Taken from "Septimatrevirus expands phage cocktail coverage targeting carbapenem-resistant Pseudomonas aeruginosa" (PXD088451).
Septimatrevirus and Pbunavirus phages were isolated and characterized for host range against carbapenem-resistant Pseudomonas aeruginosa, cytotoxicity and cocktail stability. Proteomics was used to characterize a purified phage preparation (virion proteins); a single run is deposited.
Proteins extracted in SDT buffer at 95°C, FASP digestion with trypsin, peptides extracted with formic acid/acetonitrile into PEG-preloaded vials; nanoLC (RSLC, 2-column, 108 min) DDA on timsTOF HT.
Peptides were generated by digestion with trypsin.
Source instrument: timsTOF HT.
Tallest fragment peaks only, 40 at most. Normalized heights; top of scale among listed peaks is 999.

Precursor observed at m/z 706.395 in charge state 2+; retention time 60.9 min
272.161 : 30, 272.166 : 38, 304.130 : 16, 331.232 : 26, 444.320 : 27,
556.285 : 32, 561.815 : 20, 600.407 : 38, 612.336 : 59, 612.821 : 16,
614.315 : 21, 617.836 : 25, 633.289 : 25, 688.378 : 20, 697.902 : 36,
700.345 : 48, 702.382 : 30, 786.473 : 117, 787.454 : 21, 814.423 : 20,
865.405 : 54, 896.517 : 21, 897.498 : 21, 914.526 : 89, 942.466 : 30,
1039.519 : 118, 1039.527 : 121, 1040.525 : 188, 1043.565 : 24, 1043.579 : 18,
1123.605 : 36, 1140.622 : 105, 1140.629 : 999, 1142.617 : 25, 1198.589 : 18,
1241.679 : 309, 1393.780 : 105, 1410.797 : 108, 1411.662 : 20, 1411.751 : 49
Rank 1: GLTPEQGEGVIALK
Confidence: 99%
Modified residues: none
Monoisotopic mass: 1410.7718 Da
Cleavages seen: 8 of 13
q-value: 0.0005
Residues the ladder does not order: G1-L2, G7-E8, G9-V10, A12-K14
Assigned peaks: y(3) (331.232), y(4) (444.320), y(6) (600.407), y(8) (786.473), y(9) (914.526), y(10) (1043.579), y(11) (1140.629), y(12) (1241.679), b(3) (272.161), y(9)-H2O (896.517), y(9)-NH3 (897.498), y(11)-NH3 (1123.605), y(11)-H2O^2+ (561.815), y(12)-H2O^2+ (612.336)